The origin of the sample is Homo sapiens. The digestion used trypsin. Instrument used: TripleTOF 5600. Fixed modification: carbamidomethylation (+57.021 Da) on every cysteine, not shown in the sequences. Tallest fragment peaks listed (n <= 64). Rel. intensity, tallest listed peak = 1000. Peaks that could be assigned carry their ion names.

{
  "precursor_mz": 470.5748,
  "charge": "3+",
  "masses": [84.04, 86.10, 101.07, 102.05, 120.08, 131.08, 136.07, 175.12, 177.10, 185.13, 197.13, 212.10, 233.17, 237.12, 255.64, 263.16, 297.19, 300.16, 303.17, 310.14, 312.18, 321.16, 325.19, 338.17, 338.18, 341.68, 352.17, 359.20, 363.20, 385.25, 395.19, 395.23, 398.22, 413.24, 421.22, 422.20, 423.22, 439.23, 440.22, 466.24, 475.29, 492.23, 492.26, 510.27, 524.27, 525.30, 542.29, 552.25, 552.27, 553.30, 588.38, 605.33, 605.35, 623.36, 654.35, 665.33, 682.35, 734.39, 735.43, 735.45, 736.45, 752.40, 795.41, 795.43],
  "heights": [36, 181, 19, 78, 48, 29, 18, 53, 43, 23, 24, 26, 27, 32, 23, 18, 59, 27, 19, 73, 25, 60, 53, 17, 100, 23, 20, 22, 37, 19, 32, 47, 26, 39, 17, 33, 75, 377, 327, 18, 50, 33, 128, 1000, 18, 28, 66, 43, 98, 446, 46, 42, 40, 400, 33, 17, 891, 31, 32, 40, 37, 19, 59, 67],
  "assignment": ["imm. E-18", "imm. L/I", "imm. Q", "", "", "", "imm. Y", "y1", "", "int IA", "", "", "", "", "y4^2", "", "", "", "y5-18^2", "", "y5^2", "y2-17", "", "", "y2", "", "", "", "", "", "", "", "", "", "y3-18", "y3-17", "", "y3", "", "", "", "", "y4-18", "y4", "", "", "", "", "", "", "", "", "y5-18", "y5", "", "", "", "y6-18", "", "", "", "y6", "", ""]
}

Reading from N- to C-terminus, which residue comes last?
Arginine, symbol R.

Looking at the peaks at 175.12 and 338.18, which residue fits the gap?
The residue mass of tyrosine (Y) is 163.06, which matches the gap of 163.06.

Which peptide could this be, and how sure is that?
1. MRLEQEIATYR (99%)

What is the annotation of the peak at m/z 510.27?
Assignment for m/z 510.27: y4, i.e. the last 4 residues (ATYR), charge 1+.

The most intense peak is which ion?
m/z: 510.27 | Ion: y4 | Description: the last 4 residues (ATYR), charge 1+

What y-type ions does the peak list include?
y1, y2, y3, y4, y5 and y6.